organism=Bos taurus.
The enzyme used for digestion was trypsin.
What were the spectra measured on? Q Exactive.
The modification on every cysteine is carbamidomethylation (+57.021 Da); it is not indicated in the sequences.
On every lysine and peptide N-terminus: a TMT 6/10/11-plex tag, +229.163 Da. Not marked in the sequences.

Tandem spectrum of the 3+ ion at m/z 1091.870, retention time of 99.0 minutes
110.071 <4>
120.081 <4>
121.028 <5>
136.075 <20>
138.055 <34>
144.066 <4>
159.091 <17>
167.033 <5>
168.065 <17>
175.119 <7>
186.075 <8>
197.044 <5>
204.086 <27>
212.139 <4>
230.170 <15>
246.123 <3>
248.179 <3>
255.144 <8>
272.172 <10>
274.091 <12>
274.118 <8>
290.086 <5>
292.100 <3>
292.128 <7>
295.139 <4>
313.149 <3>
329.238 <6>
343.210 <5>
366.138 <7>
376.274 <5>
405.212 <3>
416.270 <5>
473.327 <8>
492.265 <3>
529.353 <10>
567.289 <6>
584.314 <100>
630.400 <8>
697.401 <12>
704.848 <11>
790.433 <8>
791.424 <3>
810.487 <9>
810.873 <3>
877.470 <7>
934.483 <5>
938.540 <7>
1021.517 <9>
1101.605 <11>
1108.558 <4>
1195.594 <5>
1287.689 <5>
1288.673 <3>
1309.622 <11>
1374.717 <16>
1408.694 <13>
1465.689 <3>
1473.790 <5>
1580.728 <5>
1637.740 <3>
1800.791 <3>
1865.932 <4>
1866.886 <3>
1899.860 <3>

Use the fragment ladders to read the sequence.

The precursor at m/z 1091.870 with charge 3+ has a neutral mass of 3272.588 Da.

y fragments, read from the C-terminus, starting with one water and one proton (19.018):
y1 175.119: +156.101 = R
y2 272.172: +97.053 = P
y3 343.210: +71.038 = A
y 584.314: +241.104 = a gap that this step does not resolve
y 697.401: +113.087 = L/I
y 810.487: +113.086 = L/I
y 938.540: +128.053 = Q
y 1101.605: +163.065 = Y
y 1287.689: +186.084 = W
y 1374.717: +87.028 = S
y 1473.790: +99.073 = V
y 1865.932: +392.142 = a gap that this step does not resolve
Remainder from the last y ion to MH+: 1407.66 = a gap that this step does not resolve

b series (read from the N-terminus; start 1.007, a proton):
b1 329.238: +328.231 = V with the terminal +229.16
b2 416.270: +87.032 = S
b3 529.353: +113.083 = L/I
b4 630.400: +101.047 = T
b5 790.433: +160.033 = C(+57.02)
b6 877.470: +87.037 = S
b7 934.483: +57.013 = G
b8 1021.517: +87.034 = S
b9 1108.558: +87.041 = S
b10 1195.594: +87.036 = S
b11 1309.622: +114.028 = N
b12 1408.694: +99.072 = V
b14 1580.728: +172.034 = possibly D + G (order not shown)
b15 1637.740: +57.012 = G

b 1637.740 plus y 1473.790 differs from the neutral mass plus two protons by 163.07 = Y

So far the sequence reads VSLTCSGSSSNV<gap 172.034>GYVSWYQLL<gap 241.104>APR, with masses in place of the unread parts. Leu and Ile weigh the same, so both are written L.

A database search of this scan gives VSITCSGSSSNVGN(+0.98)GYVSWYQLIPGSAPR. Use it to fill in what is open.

GN(+0.98) accounts for the 172.034 gap (calc. 172.048).
PGS accounts for the 241.104 gap (calc. 241.106).
Peptide mass: 3272.597 Da (calculated).

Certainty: very likely
Assignments:
584.314: y(6)
136.075: immonium Y
159.091: immonium W
1374.717: y(12)
230.170: tag ion
1408.694: b(12)
697.401: y(7)
1309.622: b(11)
1101.605: y(10)
529.353: b(3)
272.172: y(2)
810.487: y(8)
1021.517: b(8)
630.400: b(4)
274.118: internal SW
790.433: b(5)
255.144: y(2)-NH3
938.540: y(9)
877.470: b(6)
292.128: internal YQ
175.119: y(1)
567.289: y(6)-NH3
329.238: b(1)
1473.790: y(13)
416.270: b(2)
1580.728: b(14)
934.483: b(7)
343.210: y(3)
1195.594: b(10)
1287.689: y(11)
1865.932: y(17)
1108.558: b(9)
313.149: internal PGSA
1465.689: b(13)
1637.740: b(15)
246.123: internal SW-CO
405.212: internal YQL